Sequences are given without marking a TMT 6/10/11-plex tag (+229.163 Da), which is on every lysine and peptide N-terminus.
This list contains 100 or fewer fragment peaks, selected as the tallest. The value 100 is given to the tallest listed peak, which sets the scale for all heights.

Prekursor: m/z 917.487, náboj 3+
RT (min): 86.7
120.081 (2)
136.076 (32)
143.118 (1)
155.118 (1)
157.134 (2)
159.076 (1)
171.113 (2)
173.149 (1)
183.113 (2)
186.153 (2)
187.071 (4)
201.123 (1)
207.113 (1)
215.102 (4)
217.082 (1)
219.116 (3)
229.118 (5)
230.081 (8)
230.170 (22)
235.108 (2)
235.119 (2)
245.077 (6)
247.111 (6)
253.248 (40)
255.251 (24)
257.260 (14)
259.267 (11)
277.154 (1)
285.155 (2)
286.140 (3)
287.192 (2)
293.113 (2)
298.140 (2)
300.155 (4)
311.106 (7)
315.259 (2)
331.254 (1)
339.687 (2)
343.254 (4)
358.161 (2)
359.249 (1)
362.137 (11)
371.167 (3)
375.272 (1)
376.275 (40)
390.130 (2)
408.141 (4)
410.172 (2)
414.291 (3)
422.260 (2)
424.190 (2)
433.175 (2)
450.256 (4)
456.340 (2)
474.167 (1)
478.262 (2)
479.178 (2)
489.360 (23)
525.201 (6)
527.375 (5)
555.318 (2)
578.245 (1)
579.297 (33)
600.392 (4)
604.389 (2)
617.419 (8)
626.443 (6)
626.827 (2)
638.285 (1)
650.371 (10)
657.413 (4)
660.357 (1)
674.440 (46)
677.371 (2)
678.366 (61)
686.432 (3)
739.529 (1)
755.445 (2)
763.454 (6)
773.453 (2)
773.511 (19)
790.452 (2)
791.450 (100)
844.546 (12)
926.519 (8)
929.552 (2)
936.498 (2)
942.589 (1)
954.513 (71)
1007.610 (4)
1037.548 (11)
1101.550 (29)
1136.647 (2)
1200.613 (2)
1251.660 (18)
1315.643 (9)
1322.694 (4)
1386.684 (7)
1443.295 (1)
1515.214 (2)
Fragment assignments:
376.275: y_1
489.360: y_2
617.419: y_3
674.440: y_4
773.511: y_5
844.546: y_6
1007.610: y_7
1136.647: y_8
287.192: b_1
450.256: b_2
579.297: b_3
678.366: b_4
791.450: b_5
954.513: b_6
1101.550: b_7
1200.613: b_8
1315.643: b_9
1386.684: b_10
359.249: y_1-NH3
600.392: y_3-NH3
657.413: y_4-NH3
660.357: b_4-H2O
936.498: b_6-H2O
1037.548: b_7-CH4SO
422.260: a_2
650.371: a_4
763.454: a_5
926.519: a_6
143.118: int AV-CO
159.076: int DA-CO
171.113: int AV
187.071: int DA
201.123: int EV-CO
207.113: int YA-CO
215.102: int VD
217.082: int DE-CO
219.116: int M(ox)V-CO
229.118: int EV
235.108: int YA
245.077: int DE
247.111: int M(ox)V
277.154: int IY
285.155: int VGQ
286.140: int VDA
293.113: int YE
300.155: int DAI
311.106: int YM(ox)
358.161: int IDE
362.137: int M(ox)VD
390.130: int DEY-H2O
408.141: int DEY
410.172: int YM(ox)V
424.190: int IYM(ox)
433.175: int M(ox)VDA
479.178: int DEYA
525.201: int YM(ox)VD
136.076: imm Y
230.170: whole tag
Suggested sequence: GYEVIYM(ox)VDAIDEYAVGQLK [50%] / GYEVLYM(ox)VDAIDEYAVGQLK [50%]
These differ only by I and L, which have the same mass.
Observed mass: 2749.439 Da

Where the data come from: Derived from Lathyrus oleraceus subsp. oleraceus. Sample details: material: seed protein isolate. Protein cleavage by trypsin. For these measurements the instrument was Q Exactive.